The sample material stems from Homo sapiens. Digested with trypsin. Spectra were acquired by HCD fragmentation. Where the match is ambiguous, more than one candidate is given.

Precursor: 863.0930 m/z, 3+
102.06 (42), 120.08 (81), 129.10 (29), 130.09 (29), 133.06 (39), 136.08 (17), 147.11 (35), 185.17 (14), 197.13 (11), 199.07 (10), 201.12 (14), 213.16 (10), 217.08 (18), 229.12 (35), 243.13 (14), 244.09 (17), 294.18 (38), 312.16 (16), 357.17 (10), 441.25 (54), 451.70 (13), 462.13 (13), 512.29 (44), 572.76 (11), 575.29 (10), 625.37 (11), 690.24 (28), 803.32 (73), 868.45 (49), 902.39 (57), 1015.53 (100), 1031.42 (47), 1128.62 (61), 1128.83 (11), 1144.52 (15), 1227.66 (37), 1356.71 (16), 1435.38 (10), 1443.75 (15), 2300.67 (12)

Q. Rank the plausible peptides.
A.
1. DC[Carbamidomethyl]GEDLLVEISEVLFNELAFFK (prob. 99%)

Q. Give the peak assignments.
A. 147.11: y1, 294.18: y2, 441.25: y3, 512.29: y4, 625.37: y5, 868.45: y7, 1015.53: y8, 1128.62: y9, 1227.66: y10, 1356.71: y11, 1443.75: y12, 462.13: b4, 690.24: b6, 803.32: b7, 902.39: b8, 1031.42: b9, 1144.52: b10, 129.10: y1-H2O, 130.09: y1-NH3, 185.17: int. LV-CO, 199.07: int. SE-H2O, 201.12: int. IS, 213.16: int. LV, 217.08: int. SE, 229.12: int. DL, 243.13: int. EI, 244.09: int. NE, 357.17: int. NEL, 102.06: E immonium, 120.08: F immonium

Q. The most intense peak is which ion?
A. Ion: y8. m/z: 1015.53. Corresponds to the last 8 residues (FNELAFFK), charge 1+.